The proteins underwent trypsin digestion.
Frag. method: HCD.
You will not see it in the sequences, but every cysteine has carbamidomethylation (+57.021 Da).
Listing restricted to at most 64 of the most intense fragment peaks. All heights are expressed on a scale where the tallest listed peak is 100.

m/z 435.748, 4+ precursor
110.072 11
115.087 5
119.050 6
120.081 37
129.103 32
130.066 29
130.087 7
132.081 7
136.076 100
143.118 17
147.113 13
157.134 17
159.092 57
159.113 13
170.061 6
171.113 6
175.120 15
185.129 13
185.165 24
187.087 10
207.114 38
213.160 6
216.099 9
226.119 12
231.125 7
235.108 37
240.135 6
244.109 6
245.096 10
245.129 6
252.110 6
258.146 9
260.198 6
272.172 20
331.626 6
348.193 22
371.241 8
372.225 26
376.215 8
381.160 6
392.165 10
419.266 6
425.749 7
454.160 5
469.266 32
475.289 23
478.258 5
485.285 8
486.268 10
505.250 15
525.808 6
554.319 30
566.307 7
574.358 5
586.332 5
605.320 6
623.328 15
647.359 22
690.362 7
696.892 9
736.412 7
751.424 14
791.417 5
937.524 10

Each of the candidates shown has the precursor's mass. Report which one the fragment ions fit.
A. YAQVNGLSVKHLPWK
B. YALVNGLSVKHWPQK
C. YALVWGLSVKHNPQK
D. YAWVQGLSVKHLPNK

YALVWGLSVKHNPQK, listed as C. Count the b and y ions that match: 3 for A, 6 for B, 16 for C and 2 for D.

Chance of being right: 99%
Matched peaks: 110.072 -> imm H; 129.103 -> y1-H2O; 130.087 -> y1-NH3; 136.076 -> imm Y; 143.118 -> internal GL-CO; 147.113 -> y1; 157.134 -> internal AL-CO; 159.092 -> imm W; 171.113 -> internal GL; 185.129 -> internal AL; 185.165 -> internal LV-CO; 207.114 -> a2; 213.160 -> internal LV; 226.119 -> internal PQ; 235.108 -> b2; 244.109 -> internal WG; 252.110 -> internal HN; 258.146 -> y2-NH3; 348.193 -> b3; 372.225 -> y3; 376.215 -> y6²⁺; 425.749 -> y7²⁺; 469.266 -> y8²⁺; 486.268 -> y4; 525.808 -> y9²⁺; 554.319 -> y10²⁺; 623.328 -> y5; 647.359 -> y11²⁺; 690.362 -> b6; 696.892 -> y12²⁺; 751.424 -> y6; 937.524 -> y8